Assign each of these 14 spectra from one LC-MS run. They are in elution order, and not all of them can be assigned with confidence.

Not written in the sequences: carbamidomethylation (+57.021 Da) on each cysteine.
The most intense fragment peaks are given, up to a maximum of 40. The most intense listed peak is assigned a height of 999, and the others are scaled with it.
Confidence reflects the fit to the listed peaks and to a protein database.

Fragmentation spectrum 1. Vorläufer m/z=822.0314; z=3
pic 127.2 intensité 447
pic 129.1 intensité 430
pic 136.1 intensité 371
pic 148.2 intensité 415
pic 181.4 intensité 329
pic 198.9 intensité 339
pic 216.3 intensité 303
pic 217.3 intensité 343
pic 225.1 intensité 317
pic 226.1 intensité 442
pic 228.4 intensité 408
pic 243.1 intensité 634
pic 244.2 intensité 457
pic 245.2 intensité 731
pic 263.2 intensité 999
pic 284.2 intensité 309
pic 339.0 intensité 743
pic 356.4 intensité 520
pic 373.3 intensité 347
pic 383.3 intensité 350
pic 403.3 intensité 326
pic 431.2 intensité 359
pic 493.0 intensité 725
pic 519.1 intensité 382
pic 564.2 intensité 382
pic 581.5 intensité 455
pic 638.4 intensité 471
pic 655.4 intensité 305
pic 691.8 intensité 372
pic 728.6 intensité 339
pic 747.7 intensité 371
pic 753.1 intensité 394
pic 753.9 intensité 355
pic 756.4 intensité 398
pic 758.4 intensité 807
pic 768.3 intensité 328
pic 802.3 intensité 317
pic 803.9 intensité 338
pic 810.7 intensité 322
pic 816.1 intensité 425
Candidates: no reliable match
Neutral mass: 2463.072 Da

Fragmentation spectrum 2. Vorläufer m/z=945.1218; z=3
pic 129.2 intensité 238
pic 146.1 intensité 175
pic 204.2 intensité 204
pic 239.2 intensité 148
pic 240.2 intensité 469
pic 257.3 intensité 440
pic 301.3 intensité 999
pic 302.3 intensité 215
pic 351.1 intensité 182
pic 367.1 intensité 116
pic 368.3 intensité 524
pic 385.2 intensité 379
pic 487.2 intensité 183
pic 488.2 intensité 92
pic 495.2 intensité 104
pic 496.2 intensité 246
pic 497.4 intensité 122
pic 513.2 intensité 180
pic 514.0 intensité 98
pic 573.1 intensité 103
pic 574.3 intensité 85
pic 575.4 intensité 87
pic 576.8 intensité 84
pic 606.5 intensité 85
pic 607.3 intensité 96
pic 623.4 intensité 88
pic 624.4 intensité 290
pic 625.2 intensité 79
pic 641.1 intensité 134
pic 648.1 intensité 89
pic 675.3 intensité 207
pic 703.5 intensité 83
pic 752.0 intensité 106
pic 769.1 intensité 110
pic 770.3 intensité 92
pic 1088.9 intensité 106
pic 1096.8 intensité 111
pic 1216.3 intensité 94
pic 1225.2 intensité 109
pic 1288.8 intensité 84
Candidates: {"QQQQQQQQQQQQQQQHVTSWPGK at M+1": 0.60}
Neutral mass: 2832.344 Da (M+1 peak)
Ion assignments: 129.2 -> y1-H2O or b2^2, 204.2 -> y2, 239.2 -> b2-H2O, 240.2 -> b2-NH3, 257.3 -> b2 or b4^2, 301.3 -> y3, 367.1 -> b3-H2O, 368.3 -> b3-NH3, 385.2 -> b3, 487.2 -> y4, 495.2 -> b4-H2O, 496.2 -> b4-NH3, 513.2 -> b4, 623.4 -> b5-H2O, 624.4 -> b5-NH3, 641.1 -> b5, 675.3 -> y6, 703.5 -> y12-H2O^2, 1096.8 -> y18^2, 1288.8 -> y21^2

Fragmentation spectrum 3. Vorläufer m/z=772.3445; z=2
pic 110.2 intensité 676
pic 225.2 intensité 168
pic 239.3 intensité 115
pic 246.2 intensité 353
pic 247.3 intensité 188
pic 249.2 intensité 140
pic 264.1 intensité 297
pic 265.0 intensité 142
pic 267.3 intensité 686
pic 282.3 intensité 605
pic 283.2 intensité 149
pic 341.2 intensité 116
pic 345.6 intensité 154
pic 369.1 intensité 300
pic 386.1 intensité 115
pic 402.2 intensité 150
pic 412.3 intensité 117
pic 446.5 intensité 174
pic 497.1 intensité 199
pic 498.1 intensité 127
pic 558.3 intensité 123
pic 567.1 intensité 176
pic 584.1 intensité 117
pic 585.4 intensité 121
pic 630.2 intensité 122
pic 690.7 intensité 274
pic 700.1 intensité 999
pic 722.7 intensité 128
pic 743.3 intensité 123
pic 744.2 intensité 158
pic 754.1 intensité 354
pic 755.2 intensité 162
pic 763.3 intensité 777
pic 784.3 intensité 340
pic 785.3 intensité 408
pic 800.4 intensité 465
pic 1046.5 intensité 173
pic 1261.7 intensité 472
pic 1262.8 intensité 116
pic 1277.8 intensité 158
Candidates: {"HEYQAN(deam)GPEDLNR": 0.75}
Neutral mass: 1542.674 Da
Ion assignments: 239.3 -> a2, 249.2 -> b2-H2O, 267.3 -> b2, 402.2 -> y3 or a3, 412.3 -> b3-H2O, 558.3 -> b4, 743.3 -> y6, 744.2 -> b6, 763.3 -> p-H2O^2, 784.3 -> b7-NH3, 800.4 -> y7, 1277.8 -> y11

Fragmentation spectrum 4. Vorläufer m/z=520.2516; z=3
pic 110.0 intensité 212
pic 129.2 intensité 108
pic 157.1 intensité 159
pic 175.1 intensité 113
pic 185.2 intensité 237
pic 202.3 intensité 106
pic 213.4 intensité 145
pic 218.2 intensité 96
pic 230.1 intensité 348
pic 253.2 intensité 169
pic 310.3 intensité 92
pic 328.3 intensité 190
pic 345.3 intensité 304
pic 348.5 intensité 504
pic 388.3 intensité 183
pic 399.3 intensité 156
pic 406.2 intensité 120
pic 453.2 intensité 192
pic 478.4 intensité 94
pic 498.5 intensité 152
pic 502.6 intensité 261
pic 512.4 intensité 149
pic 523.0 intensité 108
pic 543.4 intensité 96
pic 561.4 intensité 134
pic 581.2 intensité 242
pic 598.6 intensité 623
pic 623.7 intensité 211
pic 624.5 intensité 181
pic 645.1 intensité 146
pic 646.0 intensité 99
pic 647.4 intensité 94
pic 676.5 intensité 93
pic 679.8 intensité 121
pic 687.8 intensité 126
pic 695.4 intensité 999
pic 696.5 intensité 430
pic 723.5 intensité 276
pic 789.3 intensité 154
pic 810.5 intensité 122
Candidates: {"LAQSN(deam)GWGVM(ox)VSHR": 0.95}
PTMs: deamidation on N5 and oxidation on M10 | Calculated monoisotopic mass: 1557.7358 Da | Share of listed intensity explained: 22% | Neutral mass: 1557.733 Da
Ion assignments: 110.0 -> immonium H, 175.1 -> y1, 185.2 -> b2, 399.3 -> y3, 498.5 -> y4, 523.0 -> y9^2, 581.2 -> b11^2, 623.7 -> y11^2, 687.8 -> y12^2, 723.5 -> y13^2

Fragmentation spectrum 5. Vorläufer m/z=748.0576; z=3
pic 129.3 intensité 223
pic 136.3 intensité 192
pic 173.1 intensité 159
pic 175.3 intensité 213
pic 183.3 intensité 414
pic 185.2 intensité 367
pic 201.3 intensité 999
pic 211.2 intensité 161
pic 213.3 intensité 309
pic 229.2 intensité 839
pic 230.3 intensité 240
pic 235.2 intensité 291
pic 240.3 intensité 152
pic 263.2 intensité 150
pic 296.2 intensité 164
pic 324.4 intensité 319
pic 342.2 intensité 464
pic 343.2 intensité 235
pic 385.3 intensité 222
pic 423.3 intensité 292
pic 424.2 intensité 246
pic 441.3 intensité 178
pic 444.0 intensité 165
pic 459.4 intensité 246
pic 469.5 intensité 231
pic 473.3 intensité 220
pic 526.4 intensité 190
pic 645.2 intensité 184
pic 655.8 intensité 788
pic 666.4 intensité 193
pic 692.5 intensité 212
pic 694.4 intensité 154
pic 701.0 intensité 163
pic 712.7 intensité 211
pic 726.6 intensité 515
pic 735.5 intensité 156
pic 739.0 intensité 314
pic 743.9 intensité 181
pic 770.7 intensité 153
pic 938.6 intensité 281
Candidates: {"EVIVYVDDNQKPPVGEGLNR at M+1": 0.75, "EVIVYVDDN(deam)QKPPVGEGLNR": 0.10}
Deamidation and a 13C precursor both add about 1 Da.
Neutral mass: 2241.151 Da (M+1 peak)
Ion assignments for the first candidate: 136.3 -> immonium Y, 175.3 -> y1, 201.3 -> a2, 211.2 -> b2-H2O, 229.2 -> b2, 342.2 -> b3, 385.3 -> y3-NH3, 423.3 -> b4-H2O, 441.3 -> b4 or y4-H2O, 459.4 -> y4, 701.0 -> b12^2, 712.7 -> y13^2, 938.6 -> y9

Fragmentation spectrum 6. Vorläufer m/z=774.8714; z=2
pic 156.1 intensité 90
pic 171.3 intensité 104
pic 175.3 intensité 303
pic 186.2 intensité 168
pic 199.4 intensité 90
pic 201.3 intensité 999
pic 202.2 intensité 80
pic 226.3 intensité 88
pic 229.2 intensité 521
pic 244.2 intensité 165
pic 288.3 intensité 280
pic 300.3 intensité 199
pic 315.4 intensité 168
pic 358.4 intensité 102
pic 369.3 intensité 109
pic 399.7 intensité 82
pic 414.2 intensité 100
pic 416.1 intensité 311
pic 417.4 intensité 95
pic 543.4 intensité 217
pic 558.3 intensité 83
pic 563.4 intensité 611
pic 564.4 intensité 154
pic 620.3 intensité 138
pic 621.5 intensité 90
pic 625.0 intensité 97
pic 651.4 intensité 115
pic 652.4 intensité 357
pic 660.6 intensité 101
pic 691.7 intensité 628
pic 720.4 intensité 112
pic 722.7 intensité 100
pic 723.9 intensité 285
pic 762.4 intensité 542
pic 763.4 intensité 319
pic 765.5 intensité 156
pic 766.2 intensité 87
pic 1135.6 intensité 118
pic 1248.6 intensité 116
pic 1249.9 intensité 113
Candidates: {"DIANEN(deam)EAQFQIR": 0.70, "DIANENEAQFQIR at M+1": 0.15, "DIANENEAQ(deam)FQIR": 0.10}
Neutral mass: 1547.728 Da
Ion assignments for the first candidate: 175.3 -> y1, 201.3 -> a2, 229.2 -> b2, 288.3 -> y2, 300.3 -> b3, 414.2 -> b4, 416.1 -> y3, 543.4 -> b5, 563.4 -> y4, 564.4 -> y4+i, 691.7 -> y5, 762.4 -> y6, 763.4 -> y6+i, 766.2 -> p-H2O^2, 1135.6 -> y9

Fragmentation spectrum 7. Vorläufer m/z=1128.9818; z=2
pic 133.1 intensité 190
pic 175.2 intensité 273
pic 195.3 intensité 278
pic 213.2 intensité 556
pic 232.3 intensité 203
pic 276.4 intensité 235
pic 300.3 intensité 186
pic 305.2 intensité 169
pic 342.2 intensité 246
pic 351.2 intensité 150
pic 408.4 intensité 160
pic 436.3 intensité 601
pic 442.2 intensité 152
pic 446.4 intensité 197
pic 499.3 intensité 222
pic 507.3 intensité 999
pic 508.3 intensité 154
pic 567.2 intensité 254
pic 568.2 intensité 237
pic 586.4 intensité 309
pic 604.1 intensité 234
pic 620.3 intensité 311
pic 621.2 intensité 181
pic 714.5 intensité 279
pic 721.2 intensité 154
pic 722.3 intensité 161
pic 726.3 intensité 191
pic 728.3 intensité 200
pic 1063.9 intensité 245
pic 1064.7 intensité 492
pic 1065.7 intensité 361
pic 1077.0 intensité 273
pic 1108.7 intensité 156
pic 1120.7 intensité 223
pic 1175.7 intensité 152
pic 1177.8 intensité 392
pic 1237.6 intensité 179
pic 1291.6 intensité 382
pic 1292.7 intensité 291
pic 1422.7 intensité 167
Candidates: {"EGICGSCAMNIN(deam)GGNTLACTR": 0.75, "EGICGSCAMNINGGN(deam)TLACTR": 0.20}
These differ only in where the modification sits.
Neutral mass: 2255.949 Da
Ion assignments for the first candidate: 175.2 -> y1, 276.4 -> y2, 300.3 -> b3, 436.3 -> y3, 442.2 -> b4-H2O, 499.3 -> b5-H2O, 507.3 -> y4, 508.3 -> y4+i, 586.4 -> b6-H2O, 604.1 -> b6, 620.3 -> y5, 721.2 -> y6, 1064.7 -> y10, 1065.7 -> y10+i, 1175.7 -> b11-H2O, 1177.8 -> y11, 1291.6 -> y12, 1292.7 -> y12+i, 1422.7 -> b14 or y13

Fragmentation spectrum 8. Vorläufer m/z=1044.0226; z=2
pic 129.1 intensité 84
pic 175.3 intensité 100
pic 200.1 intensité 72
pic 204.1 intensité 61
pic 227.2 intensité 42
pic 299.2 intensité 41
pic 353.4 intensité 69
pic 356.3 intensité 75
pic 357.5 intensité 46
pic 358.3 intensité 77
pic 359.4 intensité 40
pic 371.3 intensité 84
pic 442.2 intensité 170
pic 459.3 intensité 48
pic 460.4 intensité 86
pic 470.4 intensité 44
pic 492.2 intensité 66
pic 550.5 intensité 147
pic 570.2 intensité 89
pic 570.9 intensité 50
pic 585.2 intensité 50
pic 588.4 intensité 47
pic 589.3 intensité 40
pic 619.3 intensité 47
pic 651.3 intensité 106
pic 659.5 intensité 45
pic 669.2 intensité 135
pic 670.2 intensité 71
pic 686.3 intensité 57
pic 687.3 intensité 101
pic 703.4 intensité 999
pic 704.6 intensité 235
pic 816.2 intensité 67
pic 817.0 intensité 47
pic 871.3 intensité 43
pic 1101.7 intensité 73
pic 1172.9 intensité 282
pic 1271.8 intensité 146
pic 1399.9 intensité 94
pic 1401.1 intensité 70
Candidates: {"ETTGAQVQVAGDLLPNSTER at M+1": 0.85}
PTMs: none | Calculated monoisotopic mass: 2085.0338 Da | Share of listed intensity explained: 67% | Neutral mass: 2086.031 Da (M+1 peak)
Ion assignments: 175.3 -> y1, 371.3 -> b4-H2O, 442.2 -> b5-H2O, 460.4 -> b5, 492.2 -> y4, 570.2 -> b6-H2O, 659.5 -> a7, 669.2 -> b7-H2O, 670.2 -> b7-H2O+i, 686.3 -> y6-NH3, 687.3 -> b7, 703.4 -> y6, 704.6 -> y6+i, 1101.7 -> y10, 1172.9 -> y11, 1271.8 -> y12, 1399.9 -> y13

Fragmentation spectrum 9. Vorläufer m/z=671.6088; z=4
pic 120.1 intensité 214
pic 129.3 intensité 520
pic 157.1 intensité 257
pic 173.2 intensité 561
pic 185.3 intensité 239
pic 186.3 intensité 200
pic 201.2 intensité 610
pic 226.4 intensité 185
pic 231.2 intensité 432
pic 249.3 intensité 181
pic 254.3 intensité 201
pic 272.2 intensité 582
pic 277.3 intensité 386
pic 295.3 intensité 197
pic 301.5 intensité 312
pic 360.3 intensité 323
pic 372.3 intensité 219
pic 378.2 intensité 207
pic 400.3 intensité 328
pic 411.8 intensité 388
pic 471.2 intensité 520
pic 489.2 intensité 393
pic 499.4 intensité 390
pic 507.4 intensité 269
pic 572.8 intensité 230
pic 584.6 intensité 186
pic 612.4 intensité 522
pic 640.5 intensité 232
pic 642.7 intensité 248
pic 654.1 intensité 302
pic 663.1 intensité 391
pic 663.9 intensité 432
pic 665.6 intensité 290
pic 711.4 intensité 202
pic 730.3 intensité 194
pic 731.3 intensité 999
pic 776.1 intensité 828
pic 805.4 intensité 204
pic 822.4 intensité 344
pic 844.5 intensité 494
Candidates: {"LSASPQEVGKPYLESFQPNLHITK": 0.85}
PTMs: none | Calculated monoisotopic mass: 2682.4017 Da | Share of listed intensity explained: 30% | Neutral mass: 2682.406 Da
Ion assignments: 120.1 -> immonium F, 173.2 -> a2, 201.2 -> b2, 254.3 -> b3-H2O, 272.2 -> b3, 411.8 -> y7^2, 499.4 -> b10^2, 776.1 -> y20^3, 805.4 -> y7-NH3, 822.4 -> y7

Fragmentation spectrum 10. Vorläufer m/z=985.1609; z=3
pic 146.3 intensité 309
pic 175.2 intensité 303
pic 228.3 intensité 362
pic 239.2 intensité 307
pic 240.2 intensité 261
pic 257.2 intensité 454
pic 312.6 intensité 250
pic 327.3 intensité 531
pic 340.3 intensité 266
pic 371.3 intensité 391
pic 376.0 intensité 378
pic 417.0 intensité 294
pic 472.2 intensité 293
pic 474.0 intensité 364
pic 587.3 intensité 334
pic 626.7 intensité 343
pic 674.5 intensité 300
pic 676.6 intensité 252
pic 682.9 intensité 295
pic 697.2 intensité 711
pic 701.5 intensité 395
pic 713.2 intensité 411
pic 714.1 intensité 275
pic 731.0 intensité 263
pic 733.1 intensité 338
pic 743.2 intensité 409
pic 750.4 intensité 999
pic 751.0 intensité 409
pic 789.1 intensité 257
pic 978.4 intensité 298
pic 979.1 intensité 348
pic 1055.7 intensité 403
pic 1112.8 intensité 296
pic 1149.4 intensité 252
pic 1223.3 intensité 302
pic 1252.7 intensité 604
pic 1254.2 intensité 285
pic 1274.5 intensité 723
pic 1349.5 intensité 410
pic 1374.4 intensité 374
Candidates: {"QQPTQFINPETPGYVGFANLPNQVHR at M+1": 0.50, "QQPTQFIN(deam)PETPGYVGFANLPNQVHR": 0.15, "QQPTQ(deam)FINPETPGYVGFANLPNQVHR": 0.15}
Neutral mass: 2952.461 Da (M+1 peak)
Ion assignments for the first candidate: 175.2 -> y1, 239.2 -> b2-H2O, 257.2 -> b2, 327.3 -> y5^2, 376.0 -> y6^2, 676.6 -> y12^2, 750.4 -> y6, 979.1 -> p-H2O^3, 1055.7 -> y19^2, 1252.7 -> y11

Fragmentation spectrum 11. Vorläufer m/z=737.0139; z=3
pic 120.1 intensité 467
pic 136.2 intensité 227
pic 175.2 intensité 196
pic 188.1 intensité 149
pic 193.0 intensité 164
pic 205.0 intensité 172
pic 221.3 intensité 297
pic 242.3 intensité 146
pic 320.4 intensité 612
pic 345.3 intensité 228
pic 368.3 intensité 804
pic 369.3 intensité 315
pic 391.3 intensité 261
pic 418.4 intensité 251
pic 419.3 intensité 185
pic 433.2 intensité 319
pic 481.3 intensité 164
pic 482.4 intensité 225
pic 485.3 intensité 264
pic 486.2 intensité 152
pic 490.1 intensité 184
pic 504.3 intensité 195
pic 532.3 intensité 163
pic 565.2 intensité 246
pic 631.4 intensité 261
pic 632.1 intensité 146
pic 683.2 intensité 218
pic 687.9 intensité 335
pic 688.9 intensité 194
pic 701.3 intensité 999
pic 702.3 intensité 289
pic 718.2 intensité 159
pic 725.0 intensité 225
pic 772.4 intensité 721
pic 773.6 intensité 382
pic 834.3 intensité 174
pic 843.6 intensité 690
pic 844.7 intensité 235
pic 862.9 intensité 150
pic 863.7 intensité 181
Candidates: {"AGYTDQVVIGM(ox)DVAASEFYR at M+1": 0.90}
PTMs: oxidation on M11 | Calculated monoisotopic mass: 2207.0205 Da | Share of listed intensity explained: 51% | Neutral mass: 2208.020 Da (M+1 peak)
Ion assignments: 120.1 -> immonium F, 136.2 -> immonium Y, 175.2 -> y1, 368.3 -> b7^2, 485.3 -> y3, 631.4 -> y11^2, 687.9 -> y12^2, 701.3 -> y5, 702.3 -> y5+i, 772.4 -> y6, 773.6 -> y6+i, 834.3 -> b8, 843.6 -> y7, 844.7 -> y7+i

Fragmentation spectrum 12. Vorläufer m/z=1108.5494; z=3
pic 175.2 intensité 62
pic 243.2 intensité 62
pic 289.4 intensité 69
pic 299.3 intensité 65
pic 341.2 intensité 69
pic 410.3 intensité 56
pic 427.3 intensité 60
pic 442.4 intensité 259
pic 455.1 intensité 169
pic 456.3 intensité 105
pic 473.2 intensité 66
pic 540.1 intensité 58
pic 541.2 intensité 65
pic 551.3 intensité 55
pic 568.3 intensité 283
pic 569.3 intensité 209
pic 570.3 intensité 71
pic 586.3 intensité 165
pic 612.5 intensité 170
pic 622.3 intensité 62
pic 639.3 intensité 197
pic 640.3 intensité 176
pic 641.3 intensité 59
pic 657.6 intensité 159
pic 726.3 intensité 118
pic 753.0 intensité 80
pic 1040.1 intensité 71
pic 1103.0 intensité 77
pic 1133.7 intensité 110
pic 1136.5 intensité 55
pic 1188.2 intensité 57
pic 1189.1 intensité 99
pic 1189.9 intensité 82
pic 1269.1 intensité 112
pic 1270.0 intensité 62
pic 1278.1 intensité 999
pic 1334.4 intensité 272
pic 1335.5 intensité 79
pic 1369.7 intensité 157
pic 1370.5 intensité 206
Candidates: {"ETGANLAICQWGFDDEANHLLLQN(deam)GLPAVR": 0.30, "ETGANLAICQWGFDDEAN(deam)HLLLQNGLPAVR": 0.25, "ETGANLAICQWGFDDEANHLLLQ(deam)NGLPAVR": 0.15, "ETGANLAICQ(deam)WGFDDEANHLLLQNGLPAVR": 0.10}
These differ only in where the modification sits.
Neutral mass: 3322.626 Da
Ion assignments for the first candidate: 175.2 -> y1, 341.2 -> b4-H2O, 442.4 -> y4, 455.1 -> b5-H2O, 473.2 -> b5, 568.3 -> b6-H2O, 586.3 -> b6, 612.5 -> y6, 639.3 -> b7-H2O, 657.6 -> b7, 1103.0 -> p-H2O^3, 1133.7 -> y20^2, 1269.1 -> y22-H2O^2 or y22-NH3^2, 1278.1 -> y22^2, 1334.4 -> y23^2, 1369.7 -> y24^2

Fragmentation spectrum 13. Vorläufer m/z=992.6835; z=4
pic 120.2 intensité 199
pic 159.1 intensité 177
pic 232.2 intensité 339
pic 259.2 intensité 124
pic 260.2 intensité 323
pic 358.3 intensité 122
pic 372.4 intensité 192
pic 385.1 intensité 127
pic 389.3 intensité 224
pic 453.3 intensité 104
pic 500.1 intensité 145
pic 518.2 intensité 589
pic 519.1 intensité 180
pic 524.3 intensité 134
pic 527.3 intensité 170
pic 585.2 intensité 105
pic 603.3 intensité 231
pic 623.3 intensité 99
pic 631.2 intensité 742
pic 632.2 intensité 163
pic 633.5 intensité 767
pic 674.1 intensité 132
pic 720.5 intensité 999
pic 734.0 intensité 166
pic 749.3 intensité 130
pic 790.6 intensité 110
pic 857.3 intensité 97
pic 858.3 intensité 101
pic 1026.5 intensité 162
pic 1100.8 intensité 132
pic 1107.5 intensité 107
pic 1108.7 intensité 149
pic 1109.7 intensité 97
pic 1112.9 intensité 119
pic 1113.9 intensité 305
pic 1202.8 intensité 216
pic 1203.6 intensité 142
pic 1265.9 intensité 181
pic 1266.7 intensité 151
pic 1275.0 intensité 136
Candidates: {"CVEELPEWNFDGSSTFQSEGSNSDMYLHPVAMFR at M+1": 0.70}
Neutral mass: 3966.705 Da (M+1 peak)
Ion assignments: 120.2 -> immonium F, 159.1 -> immonium W, 232.2 -> a2, 260.2 -> b2, 389.3 -> b3, 453.3 -> y3, 500.1 -> b4-H2O, 518.2 -> b4, 519.1 -> b4+i, 524.3 -> y4, 603.3 -> a5, 623.3 -> y5, 631.2 -> b5, 632.2 -> b5+i, 720.5 -> y6, 857.3 -> b7 or y7, 1108.7 -> y19^2, 1112.9 -> y29^3 or b19-H2O^2, 1202.8 -> y21^2, 1275.0 -> y23^2

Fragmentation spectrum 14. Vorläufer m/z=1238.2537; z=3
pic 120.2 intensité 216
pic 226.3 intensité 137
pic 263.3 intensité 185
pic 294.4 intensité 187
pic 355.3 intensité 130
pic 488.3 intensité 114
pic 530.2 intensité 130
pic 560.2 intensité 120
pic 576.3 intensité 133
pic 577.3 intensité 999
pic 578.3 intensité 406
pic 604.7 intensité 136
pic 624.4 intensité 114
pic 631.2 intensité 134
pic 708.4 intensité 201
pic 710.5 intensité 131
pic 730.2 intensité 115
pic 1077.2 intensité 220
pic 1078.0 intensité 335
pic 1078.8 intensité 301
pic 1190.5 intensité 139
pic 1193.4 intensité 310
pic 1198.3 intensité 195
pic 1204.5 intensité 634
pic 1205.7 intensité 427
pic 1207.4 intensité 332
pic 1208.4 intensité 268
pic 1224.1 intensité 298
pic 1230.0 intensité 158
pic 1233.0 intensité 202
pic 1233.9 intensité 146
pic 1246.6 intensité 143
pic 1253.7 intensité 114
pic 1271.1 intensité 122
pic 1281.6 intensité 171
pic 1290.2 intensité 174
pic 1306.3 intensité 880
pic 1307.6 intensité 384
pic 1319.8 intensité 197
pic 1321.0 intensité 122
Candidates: {"KIGYNPDTVAFVPISGWNGDNM(ox)LEPSAN(deam)MPWFK": 0.25, "KIGYNPDTVAFVPISGWN(deam)GDNM(ox)LEPSANMPWFK": 0.20, "KIGYN(deam)PDTVAFVPISGWNGDNM(ox)LEPSANMPWFK": 0.10}
These differ only in where the modification sits.
Neutral mass: 3711.739 Da
Ion assignments for the first candidate: 120.2 -> immonium F, 294.4 -> y2, 530.2 -> b10^2, 576.3 -> b5, 577.3 -> y4, 578.3 -> y4+i, 708.4 -> y5, 1190.5 -> y10-NH3, 1204.5 -> y21^2, 1207.4 -> y10, 1208.4 -> y10+i, 1253.7 -> b23^2

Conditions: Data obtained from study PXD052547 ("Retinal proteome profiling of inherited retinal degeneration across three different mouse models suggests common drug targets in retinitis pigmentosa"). Origin (species): Mus musculus. The study profiles the retinal proteome of three inherited retinal degeneration mouse models (rd10, RhoP23H/WT and Rpe65 knockout) against age- and sex-matched wild-type mice to find shared disease pathways and drug targets in retinitis pigmentosa. Cohorts were raised at two institutions and measured in three facilities with data-dependent or data-independent acquisition. The runs here are P23H heterozygous retinas from one data-dependent acquisition cohort. Recorded for this sample: material: retina; genotype: RhoP23H/WT heterozygous; health: retinitis pigmentosa model (autosomal dominant). Protein digestion was performed with trypsin. Mass spectrometer: Orbitrap Fusion Lumos. Fragmentation method: HCD. MS2 resolution: low (0.5 m/z tolerance).